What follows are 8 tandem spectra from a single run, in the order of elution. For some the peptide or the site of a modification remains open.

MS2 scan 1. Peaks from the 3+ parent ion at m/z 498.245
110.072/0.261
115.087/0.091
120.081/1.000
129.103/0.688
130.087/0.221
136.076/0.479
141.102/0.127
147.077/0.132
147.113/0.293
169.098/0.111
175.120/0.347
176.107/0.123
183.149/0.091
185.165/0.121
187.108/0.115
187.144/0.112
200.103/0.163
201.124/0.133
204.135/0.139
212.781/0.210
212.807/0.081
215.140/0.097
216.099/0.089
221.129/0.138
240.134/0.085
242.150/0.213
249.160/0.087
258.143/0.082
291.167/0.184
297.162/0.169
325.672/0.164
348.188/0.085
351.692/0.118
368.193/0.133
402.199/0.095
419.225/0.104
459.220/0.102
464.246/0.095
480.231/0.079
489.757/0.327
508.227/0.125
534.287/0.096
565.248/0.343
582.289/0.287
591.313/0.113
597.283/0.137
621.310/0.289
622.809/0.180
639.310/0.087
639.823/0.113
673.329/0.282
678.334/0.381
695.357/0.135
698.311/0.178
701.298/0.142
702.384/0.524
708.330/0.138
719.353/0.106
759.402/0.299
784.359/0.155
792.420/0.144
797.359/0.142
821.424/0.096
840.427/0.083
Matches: {"FTGH[+57.0215]NSPLYQGSK": "70%"}
Fragment assignments: 147.113 y1 | 291.167 y3 | 419.225 y4 | 582.289 y5 | 348.188 y6^2 | 792.420 y7 | 622.809 y11^2 | 673.329 y12^2 | 701.298 b6 | 129.103 y1-H2O | 130.087 y1-NH3 | 402.199 y4-NH3 | 221.129 a2 | 110.072 immonium H | 120.081 immonium F | 136.076 immonium Y

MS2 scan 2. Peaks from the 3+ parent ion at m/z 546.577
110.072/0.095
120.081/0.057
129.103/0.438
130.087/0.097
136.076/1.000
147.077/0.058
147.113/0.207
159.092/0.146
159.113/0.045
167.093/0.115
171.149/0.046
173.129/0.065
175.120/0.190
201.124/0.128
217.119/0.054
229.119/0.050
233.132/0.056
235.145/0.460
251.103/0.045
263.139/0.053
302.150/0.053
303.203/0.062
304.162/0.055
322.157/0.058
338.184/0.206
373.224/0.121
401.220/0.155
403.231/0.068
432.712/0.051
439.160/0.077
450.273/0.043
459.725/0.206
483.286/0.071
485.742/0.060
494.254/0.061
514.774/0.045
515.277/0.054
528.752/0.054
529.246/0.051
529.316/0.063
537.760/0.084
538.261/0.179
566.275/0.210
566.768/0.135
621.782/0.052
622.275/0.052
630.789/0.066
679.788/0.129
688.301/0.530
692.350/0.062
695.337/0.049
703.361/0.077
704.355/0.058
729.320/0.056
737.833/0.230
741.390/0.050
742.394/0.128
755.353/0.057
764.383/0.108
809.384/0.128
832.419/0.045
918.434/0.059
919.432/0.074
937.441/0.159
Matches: {"YVDEH[+57.0215]QNEYVER": "55%", "YVDE[+57.0215]HQNEYVER": "15%"}
Same sequence; the site is what is uncertain.
Fragment assignments for the first candidate: 175.120 y1 | 304.162 y2 | 403.231 y3 | 695.337 y5 | 809.384 y6 | 937.441 y7 | 630.789 y9^2 | 688.301 y10^2 | 737.833 y11^2 | 263.139 b2 | 919.432 y7-H2O | 621.782 y9-H2O^2 | 622.275 y9-NH3^2 | 679.788 y10-NH3^2 | 729.320 y11-NH3^2 | 235.145 a2 | 201.124 internal-VE-CO | 229.119 internal-VE | 439.160 internal-DEH[+57.0215] | 110.072 immonium H | 136.076 immonium Y

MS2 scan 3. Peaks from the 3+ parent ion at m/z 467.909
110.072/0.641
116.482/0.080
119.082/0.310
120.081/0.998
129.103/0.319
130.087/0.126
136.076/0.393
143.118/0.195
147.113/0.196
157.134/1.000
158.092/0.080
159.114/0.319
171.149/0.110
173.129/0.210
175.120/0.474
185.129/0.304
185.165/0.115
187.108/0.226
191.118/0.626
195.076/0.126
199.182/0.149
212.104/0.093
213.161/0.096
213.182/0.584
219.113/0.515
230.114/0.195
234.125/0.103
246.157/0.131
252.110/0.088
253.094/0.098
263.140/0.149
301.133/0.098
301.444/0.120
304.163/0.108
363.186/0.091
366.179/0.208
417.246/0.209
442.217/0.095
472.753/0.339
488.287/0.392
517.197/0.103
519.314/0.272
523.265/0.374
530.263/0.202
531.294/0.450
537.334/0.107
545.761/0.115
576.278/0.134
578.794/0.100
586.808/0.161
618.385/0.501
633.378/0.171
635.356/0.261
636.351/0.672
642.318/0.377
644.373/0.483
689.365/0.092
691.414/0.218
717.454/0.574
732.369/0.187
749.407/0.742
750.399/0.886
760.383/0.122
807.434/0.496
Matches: {"TQIDHYID[+57.0215]IAR": "75%"}
Fragment assignments: 175.120 y1 | 246.157 y2 | 531.294 y4 | 644.373 y5 | 807.434 y6 | 472.753 y7^2 | 530.263 y8^2 | 586.808 y9^2 | 230.114 b2 | 578.794 b9^2 | 158.092 y1-NH3 | 642.318 y10-NH3^2 | 212.104 b2-H2O | 366.179 internal-IDH | 110.072 immonium H | 136.076 immonium Y

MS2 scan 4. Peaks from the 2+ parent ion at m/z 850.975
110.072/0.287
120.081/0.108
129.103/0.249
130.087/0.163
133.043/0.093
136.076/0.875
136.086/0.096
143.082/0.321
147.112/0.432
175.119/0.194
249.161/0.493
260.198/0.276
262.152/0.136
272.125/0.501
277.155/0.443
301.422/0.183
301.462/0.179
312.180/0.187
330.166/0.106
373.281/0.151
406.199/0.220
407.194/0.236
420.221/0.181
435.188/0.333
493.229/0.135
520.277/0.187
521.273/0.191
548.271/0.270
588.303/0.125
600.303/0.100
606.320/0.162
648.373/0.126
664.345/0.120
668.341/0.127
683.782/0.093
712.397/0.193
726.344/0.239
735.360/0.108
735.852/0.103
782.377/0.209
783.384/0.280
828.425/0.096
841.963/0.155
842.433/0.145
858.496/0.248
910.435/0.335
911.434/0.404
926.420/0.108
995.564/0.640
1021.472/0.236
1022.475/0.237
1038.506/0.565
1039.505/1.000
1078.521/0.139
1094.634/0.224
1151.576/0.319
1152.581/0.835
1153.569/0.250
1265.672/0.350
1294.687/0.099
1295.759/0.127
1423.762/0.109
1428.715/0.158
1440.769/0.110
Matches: {"YLESLVHTQQQLIK isolated at M+1": "99%"}
Modified residues: none; Formula: C77H126N20O23; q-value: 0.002
Fragment assignments: 147.112 y1 | 260.198 y2 | 373.281 y3 | 858.496 y7 | 995.564 y8 | 1094.634 y9 | 712.397 y12^2 | 277.155 b2 | 406.199 b3 | 493.229 b4 | 606.320 b5 | 842.433 b7 | 600.303 b10^2 | 664.345 b11^2 | 1440.769 b12 | 129.103 y1-H2O | 130.087 y1-NH3 | 588.303 b5-H2O | 249.161 a2 | 841.963 precursor-NH3^2 | 330.166 internal-LES | 110.072 immonium H | 136.076 immonium Y

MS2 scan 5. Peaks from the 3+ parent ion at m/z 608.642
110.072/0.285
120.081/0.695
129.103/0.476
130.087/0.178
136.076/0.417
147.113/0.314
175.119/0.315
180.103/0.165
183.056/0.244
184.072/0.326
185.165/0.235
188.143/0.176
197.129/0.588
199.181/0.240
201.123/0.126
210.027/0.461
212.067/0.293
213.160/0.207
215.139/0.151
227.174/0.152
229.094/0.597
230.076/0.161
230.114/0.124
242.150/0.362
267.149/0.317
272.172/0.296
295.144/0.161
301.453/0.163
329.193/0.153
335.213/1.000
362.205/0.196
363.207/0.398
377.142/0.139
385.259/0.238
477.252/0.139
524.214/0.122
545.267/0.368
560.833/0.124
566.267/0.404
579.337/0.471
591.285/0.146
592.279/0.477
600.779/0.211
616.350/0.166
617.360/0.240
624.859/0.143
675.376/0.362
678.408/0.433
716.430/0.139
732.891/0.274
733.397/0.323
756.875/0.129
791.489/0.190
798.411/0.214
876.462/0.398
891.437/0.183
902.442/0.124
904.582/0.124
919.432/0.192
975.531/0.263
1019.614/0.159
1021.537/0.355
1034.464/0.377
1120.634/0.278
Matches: {"NNMDTQTDIIVH[+57.0215]LPR": "90%"}
Modified residues: carbamidomethylation on H12; Formula: C76H126N24O26S; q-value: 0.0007
Fragment assignments: 175.119 y1 | 272.172 y2 | 385.259 y3 | 579.337 y4 | 678.408 y5 | 791.489 y6 | 904.582 y7 | 1019.614 y8 | 1120.634 y9 | 560.833 y9^2 | 624.859 y10^2 | 675.376 y11^2 | 732.891 y12^2 | 798.411 y13^2 | 229.094 b2 | 616.350 y10-NH3^2 | 212.067 b2-NH3 | 110.072 immonium H | 733.397 y12^2 13C

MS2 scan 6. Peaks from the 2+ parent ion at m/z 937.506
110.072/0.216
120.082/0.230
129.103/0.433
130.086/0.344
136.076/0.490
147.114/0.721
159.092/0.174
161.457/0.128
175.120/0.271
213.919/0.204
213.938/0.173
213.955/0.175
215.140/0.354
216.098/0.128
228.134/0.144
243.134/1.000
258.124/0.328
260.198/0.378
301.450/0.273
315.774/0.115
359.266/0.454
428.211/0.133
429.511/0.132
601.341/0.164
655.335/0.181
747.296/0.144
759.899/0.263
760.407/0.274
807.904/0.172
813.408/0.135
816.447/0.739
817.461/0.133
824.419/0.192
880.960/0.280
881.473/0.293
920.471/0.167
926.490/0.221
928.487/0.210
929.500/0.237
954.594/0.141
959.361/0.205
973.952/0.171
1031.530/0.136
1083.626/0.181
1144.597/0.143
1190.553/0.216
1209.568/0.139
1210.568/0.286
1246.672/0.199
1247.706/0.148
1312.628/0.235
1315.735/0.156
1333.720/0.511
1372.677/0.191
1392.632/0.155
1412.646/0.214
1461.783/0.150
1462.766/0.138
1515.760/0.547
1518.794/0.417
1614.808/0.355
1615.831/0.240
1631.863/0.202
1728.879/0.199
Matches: {"IEIGQSYENRPLN[+0.9840]VLK": "90%", "IEIGQSYEN[+0.9840]RPLNVLK": "10%"}
Same sequence; the site is what is uncertain.
Modified residues: deamidation on N13; Formula: C83H136N22O27
Fragment assignments for the first candidate: 147.114 y1 | 260.198 y2 | 359.266 y3 | 1083.626 y9 | 1246.672 y10 | 1333.720 y11 | 1461.783 y12 | 1518.794 y13 | 759.899 y13^2 | 1631.863 y14 | 816.447 y14^2 | 880.960 y15^2 | 243.134 b2 | 1515.760 b13 | 1614.808 b14 | 807.904 b14^2 | 129.103 y1-H2O | 130.086 y1-NH3 | 215.140 a2 | 928.487 precursor-H2O^2 | 216.098 internal-QS | 428.211 internal-EIGQ | 136.076 immonium Y | 760.407 y13^2 13C

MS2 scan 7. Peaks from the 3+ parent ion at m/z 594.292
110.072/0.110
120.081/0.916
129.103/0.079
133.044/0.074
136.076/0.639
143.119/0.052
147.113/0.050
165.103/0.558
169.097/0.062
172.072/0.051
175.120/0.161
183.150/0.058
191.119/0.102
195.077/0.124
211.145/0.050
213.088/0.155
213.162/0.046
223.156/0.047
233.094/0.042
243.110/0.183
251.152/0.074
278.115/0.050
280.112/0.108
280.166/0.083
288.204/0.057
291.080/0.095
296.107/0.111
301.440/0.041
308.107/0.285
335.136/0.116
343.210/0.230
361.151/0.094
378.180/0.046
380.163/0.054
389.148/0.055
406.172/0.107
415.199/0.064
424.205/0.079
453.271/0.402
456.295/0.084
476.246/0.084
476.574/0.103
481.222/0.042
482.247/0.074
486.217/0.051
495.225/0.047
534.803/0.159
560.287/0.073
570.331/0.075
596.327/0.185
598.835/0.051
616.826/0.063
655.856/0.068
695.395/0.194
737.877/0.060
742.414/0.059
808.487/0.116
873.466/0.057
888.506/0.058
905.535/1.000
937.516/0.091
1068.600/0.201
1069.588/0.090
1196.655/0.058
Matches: {"FC[+57.0215]YNGAYPLVNH[+57.0215]LR": "75%"}
Fragment assignments: 175.120 y1 | 288.204 y2 | 596.327 y4 | 695.395 y5 | 808.487 y6 | 905.535 y7 | 453.271 y7^2 | 1068.600 y8 | 534.803 y8^2 | 1196.655 y10 | 598.835 y10^2 | 655.856 y11^2 | 308.107 b2 | 888.506 y7-NH3 | 280.112 a2 | 172.072 internal-NG | 183.150 internal-PL-CO | 211.145 internal-PL | 213.162 internal-LV | 243.110 internal-NGA | 278.115 internal-YN | 335.136 internal-YNG | 406.172 internal-YNGA | 110.072 immonium H | 120.081 immonium F | 133.044 immonium C(cam) | 136.076 immonium Y

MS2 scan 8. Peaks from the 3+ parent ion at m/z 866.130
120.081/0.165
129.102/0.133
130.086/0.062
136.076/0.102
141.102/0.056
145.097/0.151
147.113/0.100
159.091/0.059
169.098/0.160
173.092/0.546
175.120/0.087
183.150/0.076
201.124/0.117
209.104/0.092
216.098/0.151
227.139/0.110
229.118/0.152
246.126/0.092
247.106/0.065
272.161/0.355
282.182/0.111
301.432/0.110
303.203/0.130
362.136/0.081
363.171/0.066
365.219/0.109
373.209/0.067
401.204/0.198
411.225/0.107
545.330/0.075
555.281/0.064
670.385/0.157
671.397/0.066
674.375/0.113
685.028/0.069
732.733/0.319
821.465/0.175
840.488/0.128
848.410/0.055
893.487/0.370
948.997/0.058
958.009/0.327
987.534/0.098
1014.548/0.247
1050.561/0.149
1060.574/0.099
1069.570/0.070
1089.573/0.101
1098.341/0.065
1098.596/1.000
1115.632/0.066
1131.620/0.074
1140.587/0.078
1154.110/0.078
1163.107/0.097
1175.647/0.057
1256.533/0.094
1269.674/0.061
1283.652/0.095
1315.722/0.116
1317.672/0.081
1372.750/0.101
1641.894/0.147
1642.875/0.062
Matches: {"TAVEPALEGSPTAGSLKDVVEELK[+27.9949]K": "90%"}
Modified residues: formylation on K24; Formula: C113H190N28O41; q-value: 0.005
Fragment assignments: 147.113 y1 | 303.203 y2 | 545.330 y4 | 674.375 y5 | 987.534 y8 | 1115.632 y9 | 1372.750 y12 | 1641.894 y15 | 821.465 y15^2 | 893.487 y17^2 | 958.009 y18^2 | 1014.548 y19^2 | 1098.596 y21^2 | 1163.107 y22^2 | 173.092 b2 | 272.161 b3 | 401.204 b4 | 129.102 y1-H2O | 130.086 y1-NH3 | 948.997 y18-H2O^2 | 1089.573 y21-H2O^2 | 1154.110 y22-H2O^2 | 145.097 a2 | 373.209 a4 | 141.102 internal-PA-CO | 169.098 internal-PA | 201.124 internal-SL | 216.098 internal-AGS | 229.118 internal-VE | 282.182 internal-PAL | 411.225 internal-EPAL | 555.281 internal-PALEGS

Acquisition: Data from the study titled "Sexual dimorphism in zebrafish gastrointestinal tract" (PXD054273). The analysed material came from Danio rerio. The sample: material: gastrointestinal tract. Proteolytic enzyme: trypsin. The instrument was Q Exactive HF, and the fragmentation method was HCD.